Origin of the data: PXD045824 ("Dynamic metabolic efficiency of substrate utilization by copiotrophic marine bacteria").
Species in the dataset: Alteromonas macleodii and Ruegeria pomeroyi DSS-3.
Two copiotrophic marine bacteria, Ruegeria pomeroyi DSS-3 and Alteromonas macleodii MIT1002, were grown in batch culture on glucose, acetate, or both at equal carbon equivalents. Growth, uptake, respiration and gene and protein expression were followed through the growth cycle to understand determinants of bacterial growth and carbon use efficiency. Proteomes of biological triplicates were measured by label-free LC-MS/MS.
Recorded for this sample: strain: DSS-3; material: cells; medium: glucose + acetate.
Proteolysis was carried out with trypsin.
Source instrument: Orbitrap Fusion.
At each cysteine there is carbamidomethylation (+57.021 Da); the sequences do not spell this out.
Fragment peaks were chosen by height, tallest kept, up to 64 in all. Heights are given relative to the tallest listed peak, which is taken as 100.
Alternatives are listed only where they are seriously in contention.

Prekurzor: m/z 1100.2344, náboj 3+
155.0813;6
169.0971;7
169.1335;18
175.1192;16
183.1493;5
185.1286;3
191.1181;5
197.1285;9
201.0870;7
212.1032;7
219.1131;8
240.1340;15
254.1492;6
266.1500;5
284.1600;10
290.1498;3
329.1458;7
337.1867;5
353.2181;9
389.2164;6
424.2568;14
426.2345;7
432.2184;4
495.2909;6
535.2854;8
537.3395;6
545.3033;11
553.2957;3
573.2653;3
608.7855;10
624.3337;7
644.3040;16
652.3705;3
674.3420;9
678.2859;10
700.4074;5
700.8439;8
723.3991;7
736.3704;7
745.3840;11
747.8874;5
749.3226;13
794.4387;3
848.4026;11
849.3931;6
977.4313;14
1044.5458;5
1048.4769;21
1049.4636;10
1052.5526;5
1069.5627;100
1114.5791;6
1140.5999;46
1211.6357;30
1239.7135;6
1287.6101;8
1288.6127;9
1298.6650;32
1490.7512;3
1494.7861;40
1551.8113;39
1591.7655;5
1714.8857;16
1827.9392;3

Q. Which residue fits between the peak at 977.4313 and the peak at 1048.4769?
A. Between the peaks lies a gap of 71.0456, matching alanine (A), for which the residue mass is 71.0371.

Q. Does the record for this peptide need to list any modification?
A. No, none to report.

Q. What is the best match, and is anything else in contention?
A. AFAEQMAVEAPAALALYGPVSAAPNLAELQER
Est. probability: 99%

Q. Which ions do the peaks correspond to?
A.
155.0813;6 internal GP
169.0971;7 internal AP
169.1335;18 internal PV-CO
175.1192;16 y1
183.1493;5 unassigned
185.1286;3 internal AL
191.1181;5 a2
197.1285;9 internal PV
201.0870;7 internal AE
212.1032;7 internal PN
219.1131;8 b2
240.1340;15 internal APA
254.1492;6 internal GPV
266.1500;5 internal PVS-H2O
284.1600;10 internal PVS
290.1498;3 b3
329.1458;7 internal AEQ
337.1867;5 unassigned
353.2181;9 internal PAAL
389.2164;6 unassigned
424.2568;14 internal PAALA
426.2345;7 internal PVSAA
432.2184;4 y3
495.2909;6 unassigned
535.2854;8 y9 2+
537.3395;6 internal PAALAL
545.3033;11 y4
553.2957;3 unassigned
573.2653;3 unassigned
608.7855;10 unassigned
624.3337;7 unassigned
644.3040;16 unassigned
652.3705;3 unassigned
674.3420;9 y5
678.2859;10 b6
700.4074;5 unassigned
700.8439;8 unassigned
723.3991;7 unassigned
736.3704;7 unassigned
745.3840;11 y6
747.8874;5 y14 2+
749.3226;13 b7
794.4387;3 unassigned
848.4026;11 b8
849.3931;6 unassigned
977.4313;14 b9
1044.5458;5 unassigned
1048.4769;21 b10
1049.4636;10 unassigned
1052.5526;5 y9-NH3
1069.5627;100 y9
1114.5791;6 unassigned
1140.5999;46 y10
1211.6357;30 y11
1239.7135;6 unassigned
1287.6101;8 b13
1288.6127;9 b13 isotope
1298.6650;32 y12
1490.7512;3 unassigned
1494.7861;40 y14
1551.8113;39 y15
1591.7655;5 unassigned
1714.8857;16 y16
1827.9392;3 y17

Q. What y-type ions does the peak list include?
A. y1, y3, y4, y5, y6, y9, y10, y11, y12, y14, y15, y16 and y17.

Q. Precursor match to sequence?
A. A theoretical m/z of 1100.2307 puts the error at +3.3 ppm.

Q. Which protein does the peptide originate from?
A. Peptidase, M16 family (SPO3070, Q5LNY3, Ruegeria pomeroyi), residues 386 to 417.